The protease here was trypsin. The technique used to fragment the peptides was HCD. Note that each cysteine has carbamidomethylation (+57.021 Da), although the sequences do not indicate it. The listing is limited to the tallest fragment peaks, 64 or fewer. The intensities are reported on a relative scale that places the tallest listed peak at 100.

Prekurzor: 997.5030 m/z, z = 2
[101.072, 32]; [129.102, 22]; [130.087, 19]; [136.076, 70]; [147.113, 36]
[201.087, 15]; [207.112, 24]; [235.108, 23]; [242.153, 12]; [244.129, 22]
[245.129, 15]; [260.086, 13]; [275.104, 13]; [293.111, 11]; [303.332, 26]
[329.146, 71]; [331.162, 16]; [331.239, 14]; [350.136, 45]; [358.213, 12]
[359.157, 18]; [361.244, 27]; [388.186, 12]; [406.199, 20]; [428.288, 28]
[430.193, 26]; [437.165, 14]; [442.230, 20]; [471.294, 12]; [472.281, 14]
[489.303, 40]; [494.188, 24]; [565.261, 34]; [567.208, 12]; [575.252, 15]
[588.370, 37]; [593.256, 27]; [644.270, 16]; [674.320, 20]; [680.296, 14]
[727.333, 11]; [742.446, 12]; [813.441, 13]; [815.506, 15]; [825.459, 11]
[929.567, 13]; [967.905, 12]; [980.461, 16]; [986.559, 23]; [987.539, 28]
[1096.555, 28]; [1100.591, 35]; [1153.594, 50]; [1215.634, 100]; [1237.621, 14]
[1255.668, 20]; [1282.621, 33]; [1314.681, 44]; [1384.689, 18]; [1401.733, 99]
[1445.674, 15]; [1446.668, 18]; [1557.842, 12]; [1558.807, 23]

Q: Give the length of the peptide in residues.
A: 19 residues in total.

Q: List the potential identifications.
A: YADSGVSVDNGNNLVQTIK [0.90]

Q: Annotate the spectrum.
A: immonium Q = 101.072, y1-H2O = 129.102, y1-NH3 = 130.087, immonium Y = 136.076, y1 = 147.113, a2 = 207.112, b2 = 235.108, internal SGV = 244.129, internal DSG = 260.086, internal VDN = 329.146, internal SGVS = 331.162, b3 = 350.136, internal DSGV = 359.157, y3 = 361.244, b4 = 437.165, y4-H2O = 471.294, y4-NH3 = 472.281, y4 = 489.303, b5 = 494.188, a6 = 565.261, b6-H2O = 575.252, y5 = 588.370, b6 = 593.256, b7 = 680.296, y7 = 815.506, y9 = 986.559, y11 = 1215.634, y13 = 1401.733

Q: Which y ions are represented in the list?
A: y1, y3, y4, y5, y7, y9, y11 and y13.

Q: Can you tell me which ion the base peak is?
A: The m/z 1215.634 peak is y11, meaning the last 11 residues (DNGNNLVQTIK), charge 1+.

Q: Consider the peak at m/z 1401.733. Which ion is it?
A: Peak at m/z 1401.733, assigned y13: the last 13 residues (SVDNGNNLVQTIK), charge 1+.

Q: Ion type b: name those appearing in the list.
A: b2, b3, b4, b5, b6 and b7.